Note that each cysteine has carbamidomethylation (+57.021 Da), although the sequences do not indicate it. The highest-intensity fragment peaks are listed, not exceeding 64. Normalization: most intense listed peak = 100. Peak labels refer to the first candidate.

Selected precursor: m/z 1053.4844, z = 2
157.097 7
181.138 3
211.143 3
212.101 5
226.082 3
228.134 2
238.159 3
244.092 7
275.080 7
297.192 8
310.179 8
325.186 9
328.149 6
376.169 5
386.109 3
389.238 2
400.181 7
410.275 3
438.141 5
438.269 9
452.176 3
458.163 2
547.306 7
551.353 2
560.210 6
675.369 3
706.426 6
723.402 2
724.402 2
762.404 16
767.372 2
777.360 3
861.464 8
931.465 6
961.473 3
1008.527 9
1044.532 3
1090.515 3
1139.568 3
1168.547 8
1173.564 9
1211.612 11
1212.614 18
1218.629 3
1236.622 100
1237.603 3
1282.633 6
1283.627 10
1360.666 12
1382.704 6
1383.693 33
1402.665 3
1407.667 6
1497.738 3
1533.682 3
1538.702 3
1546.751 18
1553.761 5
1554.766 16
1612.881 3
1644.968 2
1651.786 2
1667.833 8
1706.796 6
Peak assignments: 1236.622 y11+ | 1383.693 y12+ | 1546.751 y13+ | 1008.527 y9+ | 861.464 y8+ | 275.080 internal NC | 400.181 b4+ | 157.097 b2+ | 547.306 y5+ | 244.092 internal EN | 1706.796 y14+ | 560.210 b5+ | 376.169 internal FPM | 438.141 internal NCY | 675.369 y6+ | 1139.568 y10+ | 226.082 internal EN-H2O | 389.238 y3+
Best candidate: GVENCYFPMFVSQSALEK
Est. probability: 0.99
Theoretical neutral mass: 2104.9598 Da | Mass error: -2.6 ppm | Intensity explained: 48% | Protein match: Bifunctional glutamate/proline--tRNA ligase (EPRS1, P07814) | Residues: 1072-1089 | Species: Homo sapiens | Neutral mass: 2104.954 Da | Residues the ladder does not order: G1-V2, E3-N4, V11-S12, S14-A15, L16-K18

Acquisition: The sample originates from Homo sapiens. Sample conditions: strain: HCA2-hTert; material: primary fibroblasts; genotype: wild type; treatment: heavy SILAC labeling (13C6 Arg, 13C6 Lys); time: 4 days of labeling; medium: SILAC MEM with 15% dialyzed FBS; setting: confluent quiescent culture; fraction: 6. Precursor fragmentation: HCD.